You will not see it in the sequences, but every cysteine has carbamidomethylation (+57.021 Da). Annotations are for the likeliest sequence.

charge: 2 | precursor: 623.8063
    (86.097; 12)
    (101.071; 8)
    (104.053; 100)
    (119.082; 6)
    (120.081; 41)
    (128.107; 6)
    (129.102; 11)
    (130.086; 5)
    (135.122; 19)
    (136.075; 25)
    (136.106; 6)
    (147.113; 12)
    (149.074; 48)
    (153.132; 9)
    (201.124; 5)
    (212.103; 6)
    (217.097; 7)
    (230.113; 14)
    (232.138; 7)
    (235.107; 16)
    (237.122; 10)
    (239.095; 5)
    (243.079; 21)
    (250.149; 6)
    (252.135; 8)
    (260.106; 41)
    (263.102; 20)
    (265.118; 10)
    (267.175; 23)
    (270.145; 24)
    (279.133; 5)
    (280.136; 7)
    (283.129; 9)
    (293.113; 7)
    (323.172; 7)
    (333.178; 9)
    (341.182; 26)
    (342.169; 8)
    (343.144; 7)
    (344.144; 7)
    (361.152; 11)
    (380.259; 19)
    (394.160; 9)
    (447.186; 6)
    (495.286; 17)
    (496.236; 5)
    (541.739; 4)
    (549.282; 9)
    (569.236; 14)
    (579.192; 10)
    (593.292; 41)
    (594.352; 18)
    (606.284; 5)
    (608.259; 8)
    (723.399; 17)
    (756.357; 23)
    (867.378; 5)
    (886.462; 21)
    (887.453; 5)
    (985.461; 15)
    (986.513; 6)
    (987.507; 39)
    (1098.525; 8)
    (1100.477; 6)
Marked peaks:
y1 153.132
y2 267.175
y3 380.259
y4 495.286
y5 594.352
y6 723.399
y7 886.462
y8 987.507
b2 260.106
b3 361.152
y1-H2O 135.122
y1-NH3 136.106
y2-NH3 250.149
y9-H2O++ 549.282
b2-NH3 243.079
b3-H2O 343.144
internal QT-H2O 212.103
internal QT 230.113
internal TY-CO 237.122
internal TY 265.118
internal YE 293.113
internal EVD 344.144
internal TYE 394.160
L/I immonium 86.097
Q immonium 101.071
M immonium 104.053
Y immonium 136.075
ID: MQTYEVDLNK[+6.0201]
Confidence: 99%
Precursor error: -2.1 ppm
Intensity explained: 52%
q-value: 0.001
Species: Mus musculus
Observed mass: 1245.598 Da
Residues whose order the peaks leave open: M1-Q2

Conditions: The sample comes from Mus musculus. Recorded for this sample: medium: heavy lysine (13C6-lysine) diet. Enzyme used for proteolysis: trypsin. Acquisition: HCD on Q Exactive.